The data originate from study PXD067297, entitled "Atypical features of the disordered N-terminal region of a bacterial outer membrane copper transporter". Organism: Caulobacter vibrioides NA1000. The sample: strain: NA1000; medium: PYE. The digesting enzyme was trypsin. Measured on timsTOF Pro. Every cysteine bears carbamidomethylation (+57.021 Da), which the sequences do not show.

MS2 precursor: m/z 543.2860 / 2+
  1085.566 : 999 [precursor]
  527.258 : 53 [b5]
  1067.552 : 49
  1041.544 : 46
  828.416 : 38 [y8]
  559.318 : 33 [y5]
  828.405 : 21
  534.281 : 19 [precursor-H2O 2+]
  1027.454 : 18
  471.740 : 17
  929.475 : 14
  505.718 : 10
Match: TRPGDTPVSR
Est. probability: 60%
Close rivals: anything else (prob. 40%)
Precursor neutral mass: 1084.557 Da